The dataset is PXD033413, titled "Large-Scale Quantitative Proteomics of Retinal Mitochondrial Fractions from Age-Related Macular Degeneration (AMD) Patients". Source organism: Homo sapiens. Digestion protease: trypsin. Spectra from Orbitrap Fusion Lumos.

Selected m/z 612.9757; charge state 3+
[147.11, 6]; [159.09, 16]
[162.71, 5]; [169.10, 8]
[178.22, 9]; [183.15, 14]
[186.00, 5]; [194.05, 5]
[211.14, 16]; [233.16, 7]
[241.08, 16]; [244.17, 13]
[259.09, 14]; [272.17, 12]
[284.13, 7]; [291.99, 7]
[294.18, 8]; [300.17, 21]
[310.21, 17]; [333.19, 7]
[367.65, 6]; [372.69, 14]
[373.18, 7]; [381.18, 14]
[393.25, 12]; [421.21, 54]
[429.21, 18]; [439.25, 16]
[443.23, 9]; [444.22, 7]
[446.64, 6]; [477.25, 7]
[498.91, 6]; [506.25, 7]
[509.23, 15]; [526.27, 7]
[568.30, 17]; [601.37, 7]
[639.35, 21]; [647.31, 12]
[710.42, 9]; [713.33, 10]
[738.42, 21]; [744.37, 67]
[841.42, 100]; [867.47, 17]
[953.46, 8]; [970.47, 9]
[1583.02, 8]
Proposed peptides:
1) LWEPLVEEPPADQWK [very high]
Theoretical neutral mass: 1835.9094 Da; Intensity explained: 78%; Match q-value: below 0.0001; Precursor neutral mass: 1835.905 Da; Order taken from the database: L1-W2, A11-Q13
Annotated peaks: 841.42 = y7+, 744.37 = y6+, 421.21 = y7++, 738.42 = b6+, 639.35 = b5+, 300.17 = b2+, 429.21 = b3+, 568.30 = internal-PLVEE, 310.21 = internal-PLV, 867.47 = b7+, 159.09 = W immonium, 241.08 = internal-EE-H2O, 439.25 = internal-EPLV, 211.14 = internal-PL, 509.23 = internal-PPADQ, 259.09 = internal-EE, 372.69 = y6++, 381.18 = internal-PPAD, 183.15 = internal-PL-CO, 647.31 = y5+, 272.17 = a2+, 710.42 = a6+, 169.10 = internal-PA, 526.27 = b4+, 284.13 = internal-PAD, 444.22 = y3-NH3+, 333.19 = y2+, 147.11 = y1+